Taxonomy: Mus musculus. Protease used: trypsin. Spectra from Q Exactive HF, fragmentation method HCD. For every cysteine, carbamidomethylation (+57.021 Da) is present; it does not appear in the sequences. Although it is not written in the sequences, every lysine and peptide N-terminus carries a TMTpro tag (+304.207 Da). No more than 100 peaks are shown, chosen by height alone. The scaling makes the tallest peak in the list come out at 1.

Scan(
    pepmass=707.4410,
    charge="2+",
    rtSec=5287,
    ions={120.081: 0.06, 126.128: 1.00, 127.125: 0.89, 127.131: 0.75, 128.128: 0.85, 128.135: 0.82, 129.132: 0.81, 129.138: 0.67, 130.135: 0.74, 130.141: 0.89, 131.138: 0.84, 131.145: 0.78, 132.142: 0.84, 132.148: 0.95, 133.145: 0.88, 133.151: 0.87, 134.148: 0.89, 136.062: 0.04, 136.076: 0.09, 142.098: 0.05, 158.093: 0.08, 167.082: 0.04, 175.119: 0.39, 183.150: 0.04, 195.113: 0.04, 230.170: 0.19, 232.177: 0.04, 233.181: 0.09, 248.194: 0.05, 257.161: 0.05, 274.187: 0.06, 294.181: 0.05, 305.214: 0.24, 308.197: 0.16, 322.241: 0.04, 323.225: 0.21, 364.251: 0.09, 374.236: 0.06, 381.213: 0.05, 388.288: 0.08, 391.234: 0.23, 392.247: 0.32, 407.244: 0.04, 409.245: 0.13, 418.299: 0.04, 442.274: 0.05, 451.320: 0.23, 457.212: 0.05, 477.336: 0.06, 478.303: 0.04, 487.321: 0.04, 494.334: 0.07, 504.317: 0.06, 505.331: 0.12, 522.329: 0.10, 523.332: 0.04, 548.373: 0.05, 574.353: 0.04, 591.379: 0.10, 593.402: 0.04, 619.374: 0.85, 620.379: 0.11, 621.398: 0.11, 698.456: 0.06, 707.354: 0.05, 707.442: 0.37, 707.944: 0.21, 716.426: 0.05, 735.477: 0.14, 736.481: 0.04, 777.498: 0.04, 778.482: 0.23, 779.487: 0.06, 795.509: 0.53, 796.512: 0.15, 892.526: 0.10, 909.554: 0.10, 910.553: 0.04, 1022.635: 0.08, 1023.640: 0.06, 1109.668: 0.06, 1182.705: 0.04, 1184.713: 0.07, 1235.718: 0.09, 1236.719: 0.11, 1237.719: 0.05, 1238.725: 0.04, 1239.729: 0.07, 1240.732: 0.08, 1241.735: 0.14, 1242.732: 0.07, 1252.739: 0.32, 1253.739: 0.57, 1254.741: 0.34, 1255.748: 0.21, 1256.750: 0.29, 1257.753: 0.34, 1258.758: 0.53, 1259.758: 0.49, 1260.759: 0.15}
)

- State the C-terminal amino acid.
  R, arginine.

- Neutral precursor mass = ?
  From (m/z − 1.00728) × 2 we get 1412.867 Da.

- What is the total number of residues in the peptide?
  The peptide has 10 residues.

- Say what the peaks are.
  175.119 = y_1+ +R, 274.187 = y_2+ +V, 698.456 = y_6+, 795.509 = y_7+ +P, 909.554 = y_8+ +N, 1022.635 = y_9+ +L, 392.247 = b_1+ +S, 505.331 = b_2+ +L, 619.374 = b_3+ +N, 716.426 = b_4+ +P, 158.093 = y_1-NH3+, 257.161 = y_2-NH3+, 777.498 = y_7-H2O+, 778.482 = y_7-NH3+, 892.526 = y_8-NH3+, 487.321 = b_2-H2O+, 364.251 = a_1+, 477.336 = a_2+, 591.379 = a_3+, 707.442 = precursor++, 308.197 = internal PPL, 409.245 = internal PPLT, 522.329 = internal PPLTI, 621.398 = internal PPLTIV, 305.214 = cleaved tag, 126.128 = reporter, 127.125 = reporter, 127.131 = reporter, 128.128 = reporter, 128.135 = reporter, 129.132 = reporter, 129.138 = reporter, 130.135 = reporter, 130.141 = reporter, 131.138 = reporter, 131.145 = reporter, 132.142 = reporter, 132.148 = reporter, 133.145 = reporter, 133.151 = reporter, 134.148 = reporter, 523.332 = internal PPLTI 13C, 620.379 = b_3+ 13C, 707.944 = precursor++ 13C, 779.487 = y_7-NH3+ 13C, 796.512 = y_7+ 13C, 910.553 = y_8+ 13C, 1023.640 = y_9+ 13C

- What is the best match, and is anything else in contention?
  - SLNPPLTIVR: 99%

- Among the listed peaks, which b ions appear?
  b1, b2, b3 and b4.

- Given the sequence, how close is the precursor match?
  We calculate m/z 707.4411, so the error is -0.1 ppm.

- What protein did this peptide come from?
  E3 ubiquitin-protein ligase TRIP12 (Trip12, G5E870), residues 1964 to 1973.

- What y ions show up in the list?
  y1, y2, y6, y7, y8 and y9.